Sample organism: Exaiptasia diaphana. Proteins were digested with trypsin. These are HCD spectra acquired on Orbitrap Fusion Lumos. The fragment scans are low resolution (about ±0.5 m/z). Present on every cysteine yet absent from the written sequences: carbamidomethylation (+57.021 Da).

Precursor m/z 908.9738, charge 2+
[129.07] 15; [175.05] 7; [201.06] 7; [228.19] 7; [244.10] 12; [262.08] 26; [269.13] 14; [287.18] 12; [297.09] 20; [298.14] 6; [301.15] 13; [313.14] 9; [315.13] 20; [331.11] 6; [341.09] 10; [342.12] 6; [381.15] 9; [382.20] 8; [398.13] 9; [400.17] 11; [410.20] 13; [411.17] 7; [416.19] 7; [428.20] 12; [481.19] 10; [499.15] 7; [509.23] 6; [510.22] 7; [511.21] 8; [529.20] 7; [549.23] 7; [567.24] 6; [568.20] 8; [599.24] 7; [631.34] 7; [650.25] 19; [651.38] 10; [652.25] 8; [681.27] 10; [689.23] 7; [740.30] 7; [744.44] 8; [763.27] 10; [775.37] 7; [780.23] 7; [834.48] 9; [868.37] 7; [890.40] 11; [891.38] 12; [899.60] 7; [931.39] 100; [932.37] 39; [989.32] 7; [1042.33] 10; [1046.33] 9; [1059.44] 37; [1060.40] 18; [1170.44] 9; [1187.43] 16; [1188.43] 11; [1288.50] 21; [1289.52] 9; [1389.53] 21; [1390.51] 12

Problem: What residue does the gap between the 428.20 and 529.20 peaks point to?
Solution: That is a gap of 101.00, so it matches threonine (T) (residue mass 101.05).

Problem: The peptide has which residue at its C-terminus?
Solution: Arginine [R].

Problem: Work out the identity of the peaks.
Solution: y(9) (931.39) | y(9) M+1 (932.37) | y(10) (1059.44) | y(2) (262.08) | y(12) (1288.50) | y(13) (1389.53) | b(4) (315.13) | b(4)-H2O (297.09) | y(6) (650.25) | y(10) M+1 (1060.40) | y(11) (1187.43) | b(5)-H2O (410.20) | y(2)-H2O (244.10) | a(4) (287.18) | y(13) M+1 (1390.51) | b(5) (428.20) | y(11) M+1 (1188.43) | a(5) (400.17) | y(6) M+1 (651.38) | y(10)-NH3 (1042.33) | y(7) (763.27) | y(12) M+1 (1289.52) | y(11)-NH3 (1170.44) | y(8) (834.48) | b(6)-H2O (511.21) | y(5) (549.23) | b(8)-H2O (740.30) | b(6) (529.20) | y(1) (175.05) | b(9)-H2O (868.37)

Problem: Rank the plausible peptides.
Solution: GGSIITTQQPAITTADSR - 99%

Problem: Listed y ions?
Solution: y1, y2, y5, y6, y7, y8, y9, y10, y11, y12 and y13.

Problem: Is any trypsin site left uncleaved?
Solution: None were missed.